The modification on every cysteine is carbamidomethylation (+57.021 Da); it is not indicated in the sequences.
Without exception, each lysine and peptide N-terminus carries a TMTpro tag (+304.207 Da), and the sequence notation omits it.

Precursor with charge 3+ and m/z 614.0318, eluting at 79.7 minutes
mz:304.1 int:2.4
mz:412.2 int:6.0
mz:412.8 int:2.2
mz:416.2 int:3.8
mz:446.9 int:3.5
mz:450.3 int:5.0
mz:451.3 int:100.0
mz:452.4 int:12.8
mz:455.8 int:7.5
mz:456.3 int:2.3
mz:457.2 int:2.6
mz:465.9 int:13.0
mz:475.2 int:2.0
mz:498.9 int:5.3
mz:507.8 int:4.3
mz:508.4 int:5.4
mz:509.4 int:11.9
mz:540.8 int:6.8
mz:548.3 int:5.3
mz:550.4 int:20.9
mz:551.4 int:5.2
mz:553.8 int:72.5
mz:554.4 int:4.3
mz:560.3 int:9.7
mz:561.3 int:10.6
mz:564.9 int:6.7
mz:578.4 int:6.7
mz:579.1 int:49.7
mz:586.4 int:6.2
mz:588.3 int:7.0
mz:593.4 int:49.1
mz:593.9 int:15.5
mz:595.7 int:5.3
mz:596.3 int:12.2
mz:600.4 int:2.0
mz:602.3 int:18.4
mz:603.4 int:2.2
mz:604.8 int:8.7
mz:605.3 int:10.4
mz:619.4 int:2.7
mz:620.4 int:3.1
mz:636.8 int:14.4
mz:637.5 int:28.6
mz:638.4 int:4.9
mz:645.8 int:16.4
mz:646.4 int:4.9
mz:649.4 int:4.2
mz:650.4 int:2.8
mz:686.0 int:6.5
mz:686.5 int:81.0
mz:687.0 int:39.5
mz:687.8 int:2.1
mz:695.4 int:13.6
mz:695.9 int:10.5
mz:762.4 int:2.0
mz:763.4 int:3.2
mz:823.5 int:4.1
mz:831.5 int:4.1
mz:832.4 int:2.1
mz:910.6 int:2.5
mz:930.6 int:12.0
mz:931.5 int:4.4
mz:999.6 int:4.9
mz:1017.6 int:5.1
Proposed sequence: ALVDQVSWSVK (prob. 99%)
Explained intensity: 55% | Species: Streptomyces formicae | Measured neutral mass: 1839.074 Da
Ion assignments: {"451.3": "y1", "686.5": "b10-H2O^2+", "593.4": "b8-H2O^2+", "637.5": "y3", "550.4": "y2", "602.3": "b8^2+", "645.8": "b9^2+", "636.8": "b9-H2O^2+", "695.4": "b10^2+", "465.9": "b6^2+", "452.4": "y1 iso1", "930.6": "b6", "509.4": "b7^2+", "455.8": "y5^2+", "551.4": "y2 iso1", "1017.6": "b7", "999.6": "b7-H2O", "638.4": "y3 iso1", "931.5": "b6 iso1", "831.5": "b5", "823.5": "y4", "620.4": "y3-NH3", "619.4": "y3-H2O", "910.6": "y5", "832.4": "b5 iso1"}

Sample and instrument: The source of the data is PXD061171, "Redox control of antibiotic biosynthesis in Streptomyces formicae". Sample organism: Streptomyces formicae. Digest: trypsin. These are CID spectra acquired on Orbitrap Eclipse. Fragment tolerance: 0.5 m/z.